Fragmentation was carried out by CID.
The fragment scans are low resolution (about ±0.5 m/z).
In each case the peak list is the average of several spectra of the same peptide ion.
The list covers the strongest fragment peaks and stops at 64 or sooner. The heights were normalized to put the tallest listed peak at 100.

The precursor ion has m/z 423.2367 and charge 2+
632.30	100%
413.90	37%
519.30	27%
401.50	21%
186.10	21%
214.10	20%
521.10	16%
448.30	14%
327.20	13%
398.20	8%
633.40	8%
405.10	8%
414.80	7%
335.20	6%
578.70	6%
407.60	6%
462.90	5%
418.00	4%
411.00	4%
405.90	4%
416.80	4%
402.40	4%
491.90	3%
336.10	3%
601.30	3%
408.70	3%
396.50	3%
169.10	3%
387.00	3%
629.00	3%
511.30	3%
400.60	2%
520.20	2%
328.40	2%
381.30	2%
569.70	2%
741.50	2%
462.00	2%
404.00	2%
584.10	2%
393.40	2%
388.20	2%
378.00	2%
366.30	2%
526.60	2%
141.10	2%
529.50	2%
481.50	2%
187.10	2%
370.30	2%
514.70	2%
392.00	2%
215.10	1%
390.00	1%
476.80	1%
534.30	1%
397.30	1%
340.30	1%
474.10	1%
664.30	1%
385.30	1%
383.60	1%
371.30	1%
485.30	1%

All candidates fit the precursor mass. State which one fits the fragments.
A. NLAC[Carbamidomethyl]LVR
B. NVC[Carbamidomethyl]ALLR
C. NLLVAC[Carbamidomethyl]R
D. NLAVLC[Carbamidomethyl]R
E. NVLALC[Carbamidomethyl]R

Answer E: NVLALC[Carbamidomethyl]R.

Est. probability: 0.99
Matched peaks: 186.10 (a2); 214.10 (b2); 327.20 (b3); 335.20 (y2); 381.30 (b4-NH3); 398.20 (b4); 413.90 (p-H2O(2+)); 448.30 (y3); 511.30 (b5); 519.30 (y4); 520.20 (y4 isotope); 632.30 (y5); 633.40 (y5 isotope)